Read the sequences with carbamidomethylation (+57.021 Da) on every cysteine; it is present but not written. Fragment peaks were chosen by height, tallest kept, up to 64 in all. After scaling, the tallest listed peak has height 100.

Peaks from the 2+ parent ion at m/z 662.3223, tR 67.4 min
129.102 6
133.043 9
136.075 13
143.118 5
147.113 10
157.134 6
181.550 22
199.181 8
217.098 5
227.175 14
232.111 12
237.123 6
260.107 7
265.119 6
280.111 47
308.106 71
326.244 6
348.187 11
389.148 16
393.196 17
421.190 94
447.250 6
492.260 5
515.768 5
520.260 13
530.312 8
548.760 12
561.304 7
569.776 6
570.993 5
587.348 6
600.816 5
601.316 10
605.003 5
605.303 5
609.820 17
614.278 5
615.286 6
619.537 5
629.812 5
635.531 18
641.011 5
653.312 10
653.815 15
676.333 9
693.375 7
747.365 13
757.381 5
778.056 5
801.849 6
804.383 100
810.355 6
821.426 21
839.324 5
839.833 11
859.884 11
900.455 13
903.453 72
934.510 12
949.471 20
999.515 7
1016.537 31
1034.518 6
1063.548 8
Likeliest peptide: no confident match
Observed mass: 1322.630 Da

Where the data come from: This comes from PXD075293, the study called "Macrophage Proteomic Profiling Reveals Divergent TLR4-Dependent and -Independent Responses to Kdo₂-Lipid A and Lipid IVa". The sample derives from Mus musculus. Conditions of this sample: strain: immortalized bone-marrow-derived macrophages (iBMDM); material: cells; genotype: wild type; treatment: Pam3CSK4 priming then transfected Kdo2-lipid A (double stimulation); time: 6 h priming then 24 h transfection. Cleavage enzyme: trypsin. For these measurements the instrument was LTQ Orbitrap Elite and fragmentation was done by HCD.